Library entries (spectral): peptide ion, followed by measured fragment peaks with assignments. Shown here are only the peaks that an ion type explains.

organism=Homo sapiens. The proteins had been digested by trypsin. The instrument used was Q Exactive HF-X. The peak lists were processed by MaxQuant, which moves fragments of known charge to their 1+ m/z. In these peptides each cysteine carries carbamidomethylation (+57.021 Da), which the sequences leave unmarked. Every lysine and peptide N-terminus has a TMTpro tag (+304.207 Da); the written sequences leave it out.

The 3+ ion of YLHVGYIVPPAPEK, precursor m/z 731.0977
picco 110.072: 378 = Imm-H
picco 136.076: 55 = Imm-Y
picco 141.102: 53 = PA-CO internal
picco 167.118: 25 = PP-CO internal
picco 169.097: 54 = PA internal
picco 195.113: 73 = PP internal
picco 197.129: 16 = VP internal
picco 199.108: 22 = PE-CO internal
picco 227.103: 19 = PE internal
picco 237.135: 15 = HV internal
picco 266.150: 108 = PPA internal
picco 305.214: 67 = cleaved tag
picco 320.161: 25 = VGY internal
picco 363.204: 19 = PPAP internal
picco 440.283: 30 = a1
picco 451.321: 188 = y1
picco 468.278: 145 = b1
picco 492.245: 25 = PPAPE internal
picco 553.368: 29 = a2
picco 580.363: 73 = y2
picco 581.363: 445 = b2
picco 677.416: 844 = y3
picco 690.427: 151 = a3
picco 718.422: 999 = b3
picco 748.454: 192 = y4
picco 789.495: 53 = a4
picco 817.490: 309 = b4
picco 845.507: 231 = y5
picco 874.512: 934 = b5
picco 924.550: 16 = y6-H2O
picco 942.559: 930 = y6
picco 1009.580: 660 = a6
picco 1037.575: 613 = b6
picco 1041.628: 13 = y7
picco 1122.664: 155 = a7
picco 1150.660: 183 = b7
picco 1221.733: 22 = a8
picco 1249.728: 50 = b8
Probability correct: 99%

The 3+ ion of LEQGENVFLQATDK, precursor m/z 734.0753
picco 120.081: 302 = Imm-F
picco 186.124: 37 = NV-CO internal
picco 187.071: 86 = GE internal
picco 200.103: 36 = QA internal
picco 214.119: 23 = NV internal
picco 226.082: 33 = EN-H2O internal
picco 233.165: 83 = FL-CO internal
picco 242.150: 74 = LQ internal
picco 244.093: 31 = EN internal
picco 261.160: 40 = FL internal
picco 283.104: 25 = GEN-H2O internal
picco 301.114: 71 = GEN internal
picco 305.214: 220 = cleaved tag
picco 390.304: 202 = a1
picco 418.299: 999 = b1
picco 424.743: 26 = y5-H2O++
picco 451.320: 350 = y1
picco 547.342: 224 = b2
picco 566.348: 192 = y2
picco 667.395: 266 = y3
picco 675.401: 293 = b3
picco 720.422: 47 = y4-H2O
picco 732.422: 221 = b4
picco 738.433: 232 = y4
picco 833.470: 28 = a5
picco 848.481: 32 = y5-H2O
picco 849.464: 71 = y5-NH3
picco 861.465: 311 = b5
picco 866.491: 86 = y5
picco 947.512: 51 = a6
picco 975.508: 599 = b6
picco 979.575: 51 = y6
picco 1046.582: 69 = a7
picco 1074.576: 677 = b7
picco 1126.645: 24 = y7
picco 1193.648: 23 = a8
picco 1221.645: 97 = b8
Probability correct: 99%

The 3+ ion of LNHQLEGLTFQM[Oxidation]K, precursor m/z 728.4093
picco 110.072: 407 = Imm-H
picco 120.081: 84 = Imm-F
picco 215.139: 59 = LT internal
picco 243.134: 110 = LE internal
picco 266.125: 29 = HQ internal
picco 300.156: 83 = LEG internal
picco 305.214: 87 = cleaved tag
picco 418.299: 90 = b1
picco 451.321: 302 = y1
picco 532.343: 345 = b2
picco 534.358: 229 = y2-CH4SO
picco 598.357: 115 = y2
picco 641.406: 185 = a3
picco 662.417: 113 = y3-CH4SO
picco 669.401: 582 = b3
picco 709.388: 38 = y3-NH3
picco 726.416: 58 = y3
picco 769.465: 169 = a4
picco 780.432: 135 = b4-NH3
picco 797.460: 999 = b4
picco 809.486: 124 = y4-CH4SO
picco 873.484: 52 = y4
picco 882.548: 55 = a5
picco 910.536: 129 = y5-CH4SO
picco 910.544: 227 = b5
picco 974.533: 37 = y5
picco 1011.593: 33 = a6
picco 1022.559: 50 = b6-NH3
picco 1039.588: 239 = b6
picco 1079.582: 98 = b7-NH3
picco 1080.638: 39 = y7-CH4SO
picco 1096.609: 394 = b7
picco 1181.698: 67 = a8
picco 1209.689: 68 = b8
picco 1292.730: 136 = b9-H2O
Probability correct: 99%